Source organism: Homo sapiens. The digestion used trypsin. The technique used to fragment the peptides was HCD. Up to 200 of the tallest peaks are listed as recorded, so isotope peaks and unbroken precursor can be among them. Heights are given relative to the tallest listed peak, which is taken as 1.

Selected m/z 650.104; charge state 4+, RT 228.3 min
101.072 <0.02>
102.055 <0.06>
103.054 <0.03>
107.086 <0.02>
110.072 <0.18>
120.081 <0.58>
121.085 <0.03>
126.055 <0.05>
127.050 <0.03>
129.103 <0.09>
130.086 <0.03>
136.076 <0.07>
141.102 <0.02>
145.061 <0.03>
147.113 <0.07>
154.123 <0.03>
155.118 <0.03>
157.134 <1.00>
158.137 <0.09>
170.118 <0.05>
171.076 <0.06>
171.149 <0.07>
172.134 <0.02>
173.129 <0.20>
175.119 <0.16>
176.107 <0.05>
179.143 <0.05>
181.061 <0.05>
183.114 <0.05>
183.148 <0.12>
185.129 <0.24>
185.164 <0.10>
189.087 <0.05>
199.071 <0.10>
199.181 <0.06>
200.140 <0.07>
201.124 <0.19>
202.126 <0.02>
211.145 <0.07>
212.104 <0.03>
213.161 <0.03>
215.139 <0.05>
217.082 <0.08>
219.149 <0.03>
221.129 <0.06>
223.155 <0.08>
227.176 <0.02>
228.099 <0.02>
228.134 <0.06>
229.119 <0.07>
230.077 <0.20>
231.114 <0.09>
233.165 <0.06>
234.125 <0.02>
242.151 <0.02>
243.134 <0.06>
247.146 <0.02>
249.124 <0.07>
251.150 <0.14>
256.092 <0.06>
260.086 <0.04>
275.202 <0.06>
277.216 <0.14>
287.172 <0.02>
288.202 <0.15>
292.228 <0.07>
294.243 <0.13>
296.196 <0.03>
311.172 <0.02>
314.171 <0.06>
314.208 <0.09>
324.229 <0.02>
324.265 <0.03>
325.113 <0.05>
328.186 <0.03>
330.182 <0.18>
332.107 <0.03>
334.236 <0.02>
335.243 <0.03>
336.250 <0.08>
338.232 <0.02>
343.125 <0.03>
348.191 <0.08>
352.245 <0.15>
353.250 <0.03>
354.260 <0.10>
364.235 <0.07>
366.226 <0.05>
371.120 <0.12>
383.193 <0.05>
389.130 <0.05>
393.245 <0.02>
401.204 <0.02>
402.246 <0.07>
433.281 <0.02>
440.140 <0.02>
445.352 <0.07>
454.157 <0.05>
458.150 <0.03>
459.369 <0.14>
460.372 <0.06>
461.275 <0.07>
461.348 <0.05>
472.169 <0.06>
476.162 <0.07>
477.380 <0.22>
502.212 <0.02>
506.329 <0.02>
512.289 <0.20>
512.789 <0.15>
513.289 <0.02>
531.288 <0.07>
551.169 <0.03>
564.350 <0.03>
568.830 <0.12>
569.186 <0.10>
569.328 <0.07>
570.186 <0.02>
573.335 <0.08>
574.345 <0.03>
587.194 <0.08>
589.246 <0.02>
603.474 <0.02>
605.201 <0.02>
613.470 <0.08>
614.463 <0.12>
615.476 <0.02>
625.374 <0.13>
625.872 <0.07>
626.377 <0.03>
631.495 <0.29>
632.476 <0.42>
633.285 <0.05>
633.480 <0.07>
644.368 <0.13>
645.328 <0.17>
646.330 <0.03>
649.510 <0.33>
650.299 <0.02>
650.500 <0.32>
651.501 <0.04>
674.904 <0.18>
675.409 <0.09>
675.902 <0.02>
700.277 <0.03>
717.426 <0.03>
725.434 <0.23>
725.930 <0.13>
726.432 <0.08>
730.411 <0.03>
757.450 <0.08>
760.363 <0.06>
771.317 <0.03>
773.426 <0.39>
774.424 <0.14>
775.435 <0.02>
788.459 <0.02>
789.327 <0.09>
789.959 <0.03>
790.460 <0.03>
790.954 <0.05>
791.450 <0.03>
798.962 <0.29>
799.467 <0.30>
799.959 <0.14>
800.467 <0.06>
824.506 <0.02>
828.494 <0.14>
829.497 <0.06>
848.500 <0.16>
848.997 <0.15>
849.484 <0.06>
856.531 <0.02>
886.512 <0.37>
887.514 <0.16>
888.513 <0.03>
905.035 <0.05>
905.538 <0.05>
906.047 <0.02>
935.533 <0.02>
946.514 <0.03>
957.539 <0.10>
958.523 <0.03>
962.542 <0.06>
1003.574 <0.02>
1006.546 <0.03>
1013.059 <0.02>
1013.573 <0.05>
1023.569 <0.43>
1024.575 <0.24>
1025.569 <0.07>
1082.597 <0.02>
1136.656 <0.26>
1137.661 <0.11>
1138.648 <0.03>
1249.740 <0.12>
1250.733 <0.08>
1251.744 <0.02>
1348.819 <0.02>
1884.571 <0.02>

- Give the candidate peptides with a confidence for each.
  AIESGDTDLVFTVLLHLKNELNR
Confidence: 99%

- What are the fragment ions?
  y1 +R: 175.119
y3 +LN: 402.246
y4 +E: 531.288
y5 +N: 645.328
y6 +K: 773.426
y7 +L: 886.512
y8 +H: 1023.569
y8^2: 512.289
y9 +L: 1136.656
y9^2: 568.830
y10 +L: 1249.740
y10^2: 625.374
y11 +V: 1348.819
y11^2: 674.904
y12^2 +T: 725.434
y13^2 +F: 798.962
y14^2 +V: 848.500
y15^2 +L: 905.035
y16^2 +D: 962.542
b2 +AI: 185.129
b3 +E: 314.171
b4 +S: 401.204
b8: 789.327
y8-NH3: 1006.546
y13-H2O^2: 789.959
b4-H2O: 383.193
b8-H2O: 771.317
a2: 157.134
int SG-H2O: 127.050
int SG: 145.061
int TV-CO: 173.129
int TV-H2O: 183.114
int LV-CO: 185.164
int ES-CO: 189.087
int ES-H2O: 199.071
int LL-CO: 199.181
int LN-CO: 200.140
int TV: 201.124
int LV: 213.161
int IE-CO: 215.139
int ES: 217.082
int VF-CO: 219.149
int FT-CO: 221.129
int LH-CO: 223.155
int LL: 227.176
int LN: 228.134
int DL: 229.119
int FT-H2O: 231.114
int IE: 243.134
int VF: 247.146
int FT: 249.124
int LH: 251.150
int SGD: 260.086
int TVL-H2O: 296.196
int TVL: 314.208
int DLV: 328.186
int VFT-H2O: 330.182
int DTD: 332.107
int VFT: 348.191
int LLH: 364.235
int ESGD: 389.130
int LVFT: 461.275
immonium E: 102.055
immonium H: 110.072
immonium F: 120.081
immonium F 13C: 121.085
a2 13C: 158.137
int TV 13C: 202.126
y8^2 13C: 512.789
y8^2 13C2: 513.289
y9^2 13C: 569.328
y10^2 13C: 625.872
y10^2 13C2: 626.377
y5 13C: 646.330
y11^2 13C: 675.409
y12^2 13C: 725.930
y12^2 13C2: 726.432
y6 13C: 774.424
y13-H2O^2 13C: 790.460
y13^2 13C: 799.467
y14^2 13C: 848.997
y7 13C: 887.514
y7 13C2: 888.513
y15^2 13C: 905.538
y15^2 13C2: 906.047
y8 13C: 1024.575
y8 13C2: 1025.569
y9 13C: 1137.661
y10 13C: 1250.733
y10 13C2: 1251.744

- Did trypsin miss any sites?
  The sequence shows 1: after K18.